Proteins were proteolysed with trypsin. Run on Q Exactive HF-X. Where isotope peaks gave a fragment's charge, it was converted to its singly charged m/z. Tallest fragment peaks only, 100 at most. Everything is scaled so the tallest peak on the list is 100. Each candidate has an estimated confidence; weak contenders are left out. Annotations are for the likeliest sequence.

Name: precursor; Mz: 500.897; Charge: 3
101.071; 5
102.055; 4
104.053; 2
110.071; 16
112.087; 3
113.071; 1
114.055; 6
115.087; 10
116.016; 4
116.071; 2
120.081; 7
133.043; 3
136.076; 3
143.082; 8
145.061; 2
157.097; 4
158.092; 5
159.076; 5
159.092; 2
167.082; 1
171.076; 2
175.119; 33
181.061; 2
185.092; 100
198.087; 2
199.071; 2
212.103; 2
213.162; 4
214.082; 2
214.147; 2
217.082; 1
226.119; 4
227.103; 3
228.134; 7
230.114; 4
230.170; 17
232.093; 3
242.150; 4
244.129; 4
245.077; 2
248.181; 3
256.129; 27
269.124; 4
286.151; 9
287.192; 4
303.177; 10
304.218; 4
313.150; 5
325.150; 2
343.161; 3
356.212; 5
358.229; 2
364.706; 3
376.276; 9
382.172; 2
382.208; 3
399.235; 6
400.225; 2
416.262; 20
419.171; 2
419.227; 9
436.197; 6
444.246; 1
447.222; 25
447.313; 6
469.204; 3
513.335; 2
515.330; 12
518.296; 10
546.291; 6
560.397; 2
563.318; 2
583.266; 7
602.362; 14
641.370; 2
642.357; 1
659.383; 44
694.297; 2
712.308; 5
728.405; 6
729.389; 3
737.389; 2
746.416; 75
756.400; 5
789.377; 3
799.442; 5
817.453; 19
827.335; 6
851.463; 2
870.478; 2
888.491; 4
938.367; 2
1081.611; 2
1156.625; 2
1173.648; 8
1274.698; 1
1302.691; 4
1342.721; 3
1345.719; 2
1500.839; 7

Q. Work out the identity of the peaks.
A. y1 (175.119); y3 (436.197); y4 (583.266); y5 (712.308); y6 (827.335); b1 (287.192); b2 (447.222); b3 (546.291); b5 (789.377); y1-NH3 (158.092); y3-NH3 (419.171); y5-H2O (694.297); y7-NH3 (938.367); a2 (419.227); a3 (518.296); Q immonium (101.071); E immonium (102.055); R-NH3 immonium (112.087); F immonium (120.081); C(cam) immonium (133.043); cleaved tag (230.170)

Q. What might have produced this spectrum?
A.
1) (tmt)-GC(cam)VQDEFC(cam)TR: 0.99

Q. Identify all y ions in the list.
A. y1, y3, y4, y5 and y6.

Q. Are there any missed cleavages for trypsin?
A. None were missed.